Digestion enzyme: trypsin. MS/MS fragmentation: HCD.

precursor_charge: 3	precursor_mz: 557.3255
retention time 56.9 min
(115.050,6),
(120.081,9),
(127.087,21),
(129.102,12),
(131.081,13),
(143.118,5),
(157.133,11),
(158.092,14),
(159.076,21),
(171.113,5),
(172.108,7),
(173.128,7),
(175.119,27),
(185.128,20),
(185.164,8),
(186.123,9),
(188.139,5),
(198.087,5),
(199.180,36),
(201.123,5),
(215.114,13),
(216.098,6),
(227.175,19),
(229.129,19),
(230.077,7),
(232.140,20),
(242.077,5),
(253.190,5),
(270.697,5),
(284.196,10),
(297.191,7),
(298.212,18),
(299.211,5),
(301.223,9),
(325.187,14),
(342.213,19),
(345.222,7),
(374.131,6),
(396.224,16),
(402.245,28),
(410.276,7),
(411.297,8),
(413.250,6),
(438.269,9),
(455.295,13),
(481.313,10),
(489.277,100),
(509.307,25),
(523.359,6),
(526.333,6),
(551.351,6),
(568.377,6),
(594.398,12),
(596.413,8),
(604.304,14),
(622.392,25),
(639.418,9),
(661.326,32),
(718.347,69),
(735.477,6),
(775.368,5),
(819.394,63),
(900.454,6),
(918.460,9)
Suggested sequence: LLGK[Carbamyl]IALVTGGDSGIGR
Estimated confidence: 45%
Other candidates: LIGK[Carbamyl]IALVTGGDSGIGR (confidence 45%)
The sequence fits with Ile and with Leu.
Labelled peaks, taking the likeliest candidate: 115.050 (internal GG), 131.081 (internal TG-CO), 143.118 (internal LG-CO), 157.133 (internal IA-CO), 158.092 (y1-NH3), 159.076 (internal TG), 171.113 (internal LG), 173.128 (internal VT-CO), 175.119 (y1), 185.128 (internal IA), 198.087 (internal TGG-H2O), 199.180 (a2), 201.123 (internal VT), 215.114 (y2-NH3), 216.098 (internal TGG), 227.175 (b2), 229.129 (internal GK[Carbamyl]), 230.077 (internal GGD), 232.140 (y2), 284.196 (b3), 298.212 (internal IAL), 342.213 (internal LGK[Carbamyl]), 345.222 (y3), 402.245 (y4), 413.250 (internal GK[Carbamyl]IA), 438.269 (b4-NH3), 455.295 (b4), 489.277 (y5), 551.351 (b5-NH3), 568.377 (b5), 604.304 (y6), 622.392 (b6-NH3), 639.418 (b6), 661.326 (y7), 718.347 (y8), 735.477 (b7-NH3), 819.394 (y9), 900.454 (y10-H2O), 918.460 (y10)